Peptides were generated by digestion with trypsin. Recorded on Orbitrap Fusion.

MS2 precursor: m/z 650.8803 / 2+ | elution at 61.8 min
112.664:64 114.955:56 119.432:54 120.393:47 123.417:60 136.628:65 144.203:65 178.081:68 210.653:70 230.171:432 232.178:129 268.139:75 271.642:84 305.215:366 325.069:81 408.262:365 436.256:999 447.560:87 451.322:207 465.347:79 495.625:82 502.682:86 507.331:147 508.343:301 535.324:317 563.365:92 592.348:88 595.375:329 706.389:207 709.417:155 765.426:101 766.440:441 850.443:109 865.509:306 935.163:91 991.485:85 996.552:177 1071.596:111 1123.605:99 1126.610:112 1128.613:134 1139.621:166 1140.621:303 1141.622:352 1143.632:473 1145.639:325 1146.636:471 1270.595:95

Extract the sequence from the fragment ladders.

Since the precursor at m/z 650.8803 has charge 2+, its neutral mass is 1299.746 Da.

y series, reading in from the C-terminus, initial value water plus a proton (19.018):
y1 451.322: +432.304 = K(+304.21)
y2 508.343: +57.021 = G
y3 595.375: +87.032 = S
y4 709.417: +114.042 = N
y5 766.440: +57.023 = G
y6 865.509: +99.069 = V
How far from the last y ion to MH+? 435.24 = M with the terminal +304.21

b ions in order from the N-terminus, measured from a proton (1.007):
b1 436.256: +435.249 = M with the terminal +304.21
b2 535.324: +99.068 = V
b3 592.348: +57.024 = G
b4 706.389: +114.041 = N
b6 850.443: +144.054 = a gap that could be G + S
Last b ion to whole peptide (MH+, less water): 432.30 = K(+304.21)

The spectrum is assigned to [TMTpro]-MVGNSGK[TMTpro], calculated mass 1299.747 Da.

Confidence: 99%
Fragment ions: 305.22 (tag ion), 408.26 (a1), 436.26 (b1), 451.32 (y1), 507.33 (a2), 508.34 (y2), 535.32 (b2), 592.35 (b3), 595.38 (y3), 706.39 (b4), 709.42 (y4), 766.44 (y5), 850.44 (b6), 865.51 (y6)